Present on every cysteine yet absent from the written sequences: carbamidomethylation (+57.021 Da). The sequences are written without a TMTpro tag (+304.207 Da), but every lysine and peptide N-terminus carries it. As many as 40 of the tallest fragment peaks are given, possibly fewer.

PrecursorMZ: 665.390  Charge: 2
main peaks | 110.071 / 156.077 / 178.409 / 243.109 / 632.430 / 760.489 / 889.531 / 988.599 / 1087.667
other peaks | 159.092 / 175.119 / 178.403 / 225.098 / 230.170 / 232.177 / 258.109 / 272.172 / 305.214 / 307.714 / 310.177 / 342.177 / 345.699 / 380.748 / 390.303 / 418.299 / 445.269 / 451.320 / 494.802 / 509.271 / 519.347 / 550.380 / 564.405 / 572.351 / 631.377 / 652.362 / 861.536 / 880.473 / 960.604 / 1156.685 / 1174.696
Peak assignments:
156.077,y1
243.109,y2
342.177,y3
418.299,b1
519.347,b2
632.430,b3
760.489,b4
889.531,b5
988.599,b6
1087.667,b7
1174.696,b8
225.098,y2-H2O
1156.685,b8-H2O
390.303,a1
861.536,a5
960.604,a6
258.109,int. QE
110.071,Imm-H
305.214,whole tag
Peptide: ITLQEVVSH - almost certain, 99%
Modified residues: only the fixed ones
Backbone bonds with an ion: 8 of 8
Taxon: Homo sapiens
Neutral mass: 1328.765 Da
Termini: one end was not made by the enzyme

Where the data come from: Material from Homo sapiens was analysed. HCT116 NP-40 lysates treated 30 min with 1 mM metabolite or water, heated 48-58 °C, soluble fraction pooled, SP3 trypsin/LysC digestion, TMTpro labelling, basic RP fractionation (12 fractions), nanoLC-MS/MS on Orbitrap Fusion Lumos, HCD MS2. Digest: trypsin. Precursors were fragmented using HCD; instrument: Orbitrap Fusion Lumos.